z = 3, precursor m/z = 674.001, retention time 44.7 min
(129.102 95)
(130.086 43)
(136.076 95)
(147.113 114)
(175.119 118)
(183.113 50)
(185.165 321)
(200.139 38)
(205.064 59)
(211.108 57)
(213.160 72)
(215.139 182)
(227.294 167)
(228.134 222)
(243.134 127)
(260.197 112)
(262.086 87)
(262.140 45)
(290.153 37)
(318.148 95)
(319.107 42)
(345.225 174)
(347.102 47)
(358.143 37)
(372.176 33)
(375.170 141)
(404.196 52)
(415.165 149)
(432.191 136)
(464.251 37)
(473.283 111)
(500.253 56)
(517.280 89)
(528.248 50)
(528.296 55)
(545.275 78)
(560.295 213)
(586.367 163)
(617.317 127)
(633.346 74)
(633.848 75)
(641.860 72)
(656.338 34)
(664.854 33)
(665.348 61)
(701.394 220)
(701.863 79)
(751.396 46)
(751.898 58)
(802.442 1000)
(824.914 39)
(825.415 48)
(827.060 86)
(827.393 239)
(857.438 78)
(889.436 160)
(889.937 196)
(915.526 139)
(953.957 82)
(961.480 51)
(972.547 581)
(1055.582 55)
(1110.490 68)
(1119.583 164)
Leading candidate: LEEM[Oxidation]VTRLDQEVAEVDK
Est. probability: 0.90
Competing matches: none found
Mods: oxidation on M4; Calculated mass: 2018.9830 Da; Source protein: Tumor susceptibility gene 101 protein (TSG101, Q99816); Position in protein: 270-286; Measured neutral mass: 2018.981 Da
Peak assignments:
(129.102 95) "y1-H2O"
(130.086 43) "y1-NH3"
(136.076 95) "?"
(147.113 114) "y1"
(175.119 118) "?"
(183.113 50) "?"
(185.165 321) "?"
(200.139 38) "?"
(205.064 59) "?"
(211.108 57) "?"
(213.160 72) "?"
(215.139 182) "a2"
(227.294 167) "?"
(228.134 222) "?"
(243.134 127) "b2"
(260.197 112) "?"
(262.086 87) "?"
(262.140 45) "y2"
(290.153 37) "?"
(318.148 95) "?"
(319.107 42) "?"
(345.225 174) "?"
(347.102 47) "?"
(358.143 37) "?"
(372.176 33) "b3"
(375.170 141) "?"
(404.196 52) "?"
(415.165 149) "?"
(432.191 136) "?"
(464.251 37) "?"
(473.283 111) "?"
(500.253 56) "?"
(517.280 89) "?"
(528.248 50) "?"
(528.296 55) "?"
(545.275 78) "?"
(560.295 213) "?"
(586.367 163) "?"
(617.317 127) "?"
(633.346 74) "?"
(633.848 75) "?"
(641.860 72) "?"
(656.338 34) "?"
(664.854 33) "?"
(665.348 61) "?"
(701.394 220) "?"
(701.863 79) "y12(2+)"
(751.396 46) "y13(2+)"
(751.898 58) "y13(2+) M+1"
(802.442 1000) "?"
(824.914 39) "y14(2+)"
(825.415 48) "y14(2+) M+1"
(827.060 86) "?"
(827.393 239) "?"
(857.438 78) "y15-CH4SO(2+)"
(889.436 160) "y15(2+)"
(889.937 196) "y15(2+) M+1"
(915.526 139) "?"
(953.957 82) "y16(2+)"
(961.480 51) "?"
(972.547 581) "?"
(1055.582 55) "?"
(1110.490 68) "?"
(1119.583 164) "?"
Another precursor seems to contribute: LNM[Oxidation]GITDLQGLR [z=2] - y1 = 175.119 | b2 = 228.134 | y3 = 345.225 | b3 = 375.170 | b4 = 432.191 | y4 = 473.283 | b5 = 545.275 | y5 = 586.367 | y6 = 701.394 | y7 = 802.442 | y8 = 915.526 | y9 = 972.547 | y10 = 1119.583

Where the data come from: The sample originates from Homo sapiens. Digest: trypsin. Fragment spectra were generated by HCD and measured on Orbitrap Exploris 480.